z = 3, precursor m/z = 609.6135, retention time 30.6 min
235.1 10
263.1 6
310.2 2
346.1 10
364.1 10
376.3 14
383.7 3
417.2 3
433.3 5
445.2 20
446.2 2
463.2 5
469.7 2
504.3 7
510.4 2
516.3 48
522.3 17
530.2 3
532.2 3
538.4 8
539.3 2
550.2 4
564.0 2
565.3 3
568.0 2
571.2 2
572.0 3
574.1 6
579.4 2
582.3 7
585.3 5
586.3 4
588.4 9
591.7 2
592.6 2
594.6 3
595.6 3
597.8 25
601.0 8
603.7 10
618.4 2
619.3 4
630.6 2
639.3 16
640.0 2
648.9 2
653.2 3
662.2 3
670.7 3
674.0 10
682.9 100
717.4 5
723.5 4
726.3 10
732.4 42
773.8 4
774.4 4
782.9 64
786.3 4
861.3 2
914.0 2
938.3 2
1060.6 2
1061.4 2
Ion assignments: y1 +K[TMT6plex] (376.3); y2 +Q (504.3); y3 +D (619.3); y6++ +GDM[Oxidation] (469.7); y7++ +H (538.4); y9++ +AM (639.3); y10++ +S (682.9); y11++ +V (732.4); y12++ +T (782.9); b2 +DF (263.1); b3 +T (364.1); b4 +V (463.2); b5 +S (550.2); b10 (1061.4); b12++ +M[Oxidation]D (662.2); b13++ +Q (726.3); y10-H2O++ (674.0); y12-H2O+++ (516.3); b3-H2O (346.1); b5-H2O (532.2); a2 (235.1); b8++ or b4-H2O (445.2); b10-H2O++ or y12+++ (522.3)
Call: DFTVSAMHGDM[Oxidation]DQK[TMT6plex]
Assignment confidence: 95%
Modifications: oxidation on M11 and a TMT 6/10/11-plex tag on K14
Elemental formula: C73[13C]4H120N19[15N]O27S2
Calculated mass: 1825.8178 Da
Explained intensity: 72%
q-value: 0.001
Taxon: Homo sapiens
Residues whose order the peaks leave open: D1-F2, A6-M7, G9-D10

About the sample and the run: Taxonomy: Homo sapiens. Experimental condition: run type: fraction series; strain: Jurkat; material: cells; health: T-cell acute lymphoblastic leukemia cell line; time: 4 hours; tmt channels: vehicle (DMSO) x3, ALV1 1 µM, ALV2 1 µM; fraction: 6. Proteolysis was carried out with trypsin. The instrument in this experiment was Orbitrap Fusion Lumos; ions were fragmented by CID. Fragments were measured at unit resolution, so match them within 0.5 m/z.